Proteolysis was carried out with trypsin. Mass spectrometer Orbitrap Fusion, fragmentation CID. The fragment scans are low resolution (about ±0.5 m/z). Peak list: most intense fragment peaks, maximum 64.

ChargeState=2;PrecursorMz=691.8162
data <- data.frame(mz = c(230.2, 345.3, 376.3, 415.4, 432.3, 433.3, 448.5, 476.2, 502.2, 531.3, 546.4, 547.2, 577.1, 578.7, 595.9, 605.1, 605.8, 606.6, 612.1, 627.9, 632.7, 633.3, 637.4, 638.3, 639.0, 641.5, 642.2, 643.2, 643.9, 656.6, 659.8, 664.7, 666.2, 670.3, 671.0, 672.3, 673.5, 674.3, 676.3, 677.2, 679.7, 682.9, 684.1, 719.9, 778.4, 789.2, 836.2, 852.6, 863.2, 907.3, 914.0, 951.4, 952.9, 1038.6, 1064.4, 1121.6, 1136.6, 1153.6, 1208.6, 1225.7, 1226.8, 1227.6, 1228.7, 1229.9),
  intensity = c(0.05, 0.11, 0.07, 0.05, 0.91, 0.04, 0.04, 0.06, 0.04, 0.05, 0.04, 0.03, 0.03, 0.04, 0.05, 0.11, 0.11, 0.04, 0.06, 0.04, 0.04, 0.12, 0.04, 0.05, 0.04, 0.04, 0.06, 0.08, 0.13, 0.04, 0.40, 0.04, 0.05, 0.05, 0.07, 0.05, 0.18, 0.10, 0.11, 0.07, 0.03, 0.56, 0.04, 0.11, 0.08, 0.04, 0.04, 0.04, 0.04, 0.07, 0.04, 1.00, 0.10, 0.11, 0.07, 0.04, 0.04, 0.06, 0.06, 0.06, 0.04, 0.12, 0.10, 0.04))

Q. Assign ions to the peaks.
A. y4 at 432.3, y7 +AC[Carbamidomethyl]D at 778.4, y8 +E at 907.3, y9 +M at 1038.6, b1 +[TMT6plex]-D at 345.3, b2 +M at 476.2, b3 +E at 605.1, b4 +A at 676.3, b6 +C[Carbamidomethyl]D at 951.4, b7 +I at 1064.4, b8 +G at 1121.6, b9 +S at 1208.6, precursor-H2O++ at 682.9, y4 isotope at 433.3

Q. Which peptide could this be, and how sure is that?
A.
#1 [TMT6plex]-DMEAC[Carbamidomethyl]DIGSR (prob. 99%)

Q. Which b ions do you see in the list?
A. b1, b2, b3, b4, b6, b7, b8 and b9.

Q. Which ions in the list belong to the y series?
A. y4, y7, y8 and y9.

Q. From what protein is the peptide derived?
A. Phosphoglycerate kinase (PGK, A0SNX2), residues 293 to 302.